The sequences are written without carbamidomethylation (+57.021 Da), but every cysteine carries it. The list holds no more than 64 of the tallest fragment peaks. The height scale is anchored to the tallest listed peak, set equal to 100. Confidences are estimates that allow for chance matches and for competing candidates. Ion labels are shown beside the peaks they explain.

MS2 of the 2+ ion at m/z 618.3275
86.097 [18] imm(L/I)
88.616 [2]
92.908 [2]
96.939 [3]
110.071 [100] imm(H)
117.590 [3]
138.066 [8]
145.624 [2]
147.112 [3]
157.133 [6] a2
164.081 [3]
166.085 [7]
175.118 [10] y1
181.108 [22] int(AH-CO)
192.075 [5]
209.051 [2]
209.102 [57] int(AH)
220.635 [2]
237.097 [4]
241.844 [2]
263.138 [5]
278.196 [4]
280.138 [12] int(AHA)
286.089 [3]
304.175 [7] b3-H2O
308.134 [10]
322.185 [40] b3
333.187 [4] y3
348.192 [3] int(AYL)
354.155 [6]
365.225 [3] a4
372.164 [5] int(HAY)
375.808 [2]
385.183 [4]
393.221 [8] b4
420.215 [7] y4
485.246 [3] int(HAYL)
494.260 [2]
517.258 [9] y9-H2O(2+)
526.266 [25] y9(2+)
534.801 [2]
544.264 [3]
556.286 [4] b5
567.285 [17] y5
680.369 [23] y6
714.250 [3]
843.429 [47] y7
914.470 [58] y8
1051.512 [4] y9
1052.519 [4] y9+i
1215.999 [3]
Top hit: IAHAYLFSGTR
Certainty: near certain, 99%
Other possibilities: n/a
PTMs: none | Error: -4.4 ppm | Intensity explained: 84% | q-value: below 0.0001 | Protein: DNA polymerase III subunit gamma/tau (dnaX, A0A0K2G706) | Position in protein: 37-47 | Observed mass: 1234.640 Da | Residues whose order the peaks leave open: I1-A2, G9-T10

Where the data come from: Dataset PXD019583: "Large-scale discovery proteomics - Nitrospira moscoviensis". The sample originates from Nitrospira moscoviensis. Sample details: run type: fraction series; strain: M-1; genome: NZ_CP011801.1; material: cells; medium: NOB mineral salts medium with nitrite; setting: membrane bioreactor, steady state; extract: soluble protein fraction, high pH reversed-phase fractionated; fraction: high pH fraction 6. Cleaved with trypsin. Data were collected on Q Exactive.